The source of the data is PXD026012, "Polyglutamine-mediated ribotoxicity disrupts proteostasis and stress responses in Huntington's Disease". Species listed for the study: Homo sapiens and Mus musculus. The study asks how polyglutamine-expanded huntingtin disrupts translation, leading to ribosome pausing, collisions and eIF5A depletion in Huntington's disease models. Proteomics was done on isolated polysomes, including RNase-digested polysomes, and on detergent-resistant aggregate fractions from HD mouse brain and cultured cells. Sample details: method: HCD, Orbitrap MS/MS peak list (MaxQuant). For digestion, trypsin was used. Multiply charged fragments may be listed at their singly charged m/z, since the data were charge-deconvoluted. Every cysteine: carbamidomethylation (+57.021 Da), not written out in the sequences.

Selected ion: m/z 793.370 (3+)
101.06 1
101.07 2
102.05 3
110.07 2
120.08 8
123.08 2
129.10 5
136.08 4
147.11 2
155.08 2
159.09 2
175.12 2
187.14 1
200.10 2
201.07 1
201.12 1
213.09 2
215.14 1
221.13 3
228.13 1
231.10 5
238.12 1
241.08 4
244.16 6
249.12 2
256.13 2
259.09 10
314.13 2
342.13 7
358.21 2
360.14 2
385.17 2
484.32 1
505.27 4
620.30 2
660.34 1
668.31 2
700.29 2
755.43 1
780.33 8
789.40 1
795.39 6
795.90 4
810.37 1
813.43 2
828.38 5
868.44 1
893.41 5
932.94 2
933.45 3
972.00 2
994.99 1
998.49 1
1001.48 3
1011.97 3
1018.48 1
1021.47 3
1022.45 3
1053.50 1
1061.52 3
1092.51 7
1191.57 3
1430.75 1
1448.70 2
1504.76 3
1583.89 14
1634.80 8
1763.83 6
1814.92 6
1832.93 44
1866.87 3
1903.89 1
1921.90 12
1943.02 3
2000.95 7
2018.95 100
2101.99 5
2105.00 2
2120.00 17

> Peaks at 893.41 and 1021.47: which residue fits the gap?
Observed difference: 128.06. Matching residue: glutamine (Q). Residue mass: 128.06.

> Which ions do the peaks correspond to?
147.11 y1, 244.16 y2, 358.21 y3, 505.27 y4, 620.30 y5, 780.33 y6, 893.41 y7, 1021.47 y8, 1092.51 y9, 1191.57 y10, 660.34 y11^2+, 1448.70 y12, 1634.80 y13, 1763.83 y14, 932.94 y15^2+, 1921.90 y16, 2018.95 y17, 2120.00 y18, 259.09 b2, 360.14 b3, 129.10 y1-18, 1903.89 y16-18, 2000.95 y17-18, 2101.99 y18-18, 241.08 b2-18, 342.13 b3-18, 102.05 a1, 231.10 a2, 155.08 int PG, 200.10 int AQ, 238.12 int TPG-18, 256.13 int TPG, 385.17 int ETPG, 700.29 int PGTEWE, 101.07 imm(Q), 120.08 imm(F), 159.09 imm(W), 933.45 y15^2+ M+1

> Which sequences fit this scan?
EETPGTEWEKVAQLCDFNPK
Confidence: 0.99
Could also be: -

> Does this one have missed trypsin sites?
Missed cleavages: 1; C-terminal to K10.

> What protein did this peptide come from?
Clathrin light chain B (CLTB, P09497, Homo sapiens), residues 185 to 204; the same sequence is also encoded elsewhere (other genes: 1).